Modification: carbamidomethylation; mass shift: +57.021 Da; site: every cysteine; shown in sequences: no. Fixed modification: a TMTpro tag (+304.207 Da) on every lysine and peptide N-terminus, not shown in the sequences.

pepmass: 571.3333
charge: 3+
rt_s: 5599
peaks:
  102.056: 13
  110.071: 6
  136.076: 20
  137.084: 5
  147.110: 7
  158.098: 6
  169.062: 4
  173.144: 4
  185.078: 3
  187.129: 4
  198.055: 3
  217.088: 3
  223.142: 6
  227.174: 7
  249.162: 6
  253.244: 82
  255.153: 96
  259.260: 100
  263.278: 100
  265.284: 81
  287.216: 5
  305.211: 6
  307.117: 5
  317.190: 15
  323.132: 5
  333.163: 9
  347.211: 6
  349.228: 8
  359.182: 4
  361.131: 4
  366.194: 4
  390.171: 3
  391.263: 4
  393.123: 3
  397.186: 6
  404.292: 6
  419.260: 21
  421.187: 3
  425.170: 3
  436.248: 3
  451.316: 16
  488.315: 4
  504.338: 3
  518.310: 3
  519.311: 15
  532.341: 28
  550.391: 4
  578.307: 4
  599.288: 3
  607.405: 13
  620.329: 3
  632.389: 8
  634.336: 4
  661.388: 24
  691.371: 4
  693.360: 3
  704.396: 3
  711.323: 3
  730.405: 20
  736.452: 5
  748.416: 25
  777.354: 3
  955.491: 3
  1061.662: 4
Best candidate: NIESVEEGVK (90%)
PTMs: only the fixed ones; Chemical formula: C62[13C]14H128N14[15N]4O25; Backbone bonds with an ion: 8 of 9; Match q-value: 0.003; From protein: Nuclear receptor-binding protein (Nrbp1, A0A8C2LAY6); Protein positions: 458-467; Neutral mass: 1710.978 Da; Order not fixed by the main ion series: V5-E6
Fragment assignments:
102.056 immonium E
391.263 a1+
419.260 b1+
451.316 y1+
504.338 a2+
532.341 b2+
550.391 y2+
607.405 y3+
661.388 b3+
730.405 b4-H2O+
736.452 y4+
748.416 b4+

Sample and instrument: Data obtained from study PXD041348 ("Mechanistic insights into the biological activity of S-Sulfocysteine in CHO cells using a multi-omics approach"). Organism of origin: Cricetulus griseus. The sample: run type: fraction series; strain: CHO-K1 GS; material: cells; extract: tryptic peptides, high pH reversed-phase fraction; fraction: fraction 1. Peptides were generated by digestion with trypsin. The instrument used was timsTOF Pro.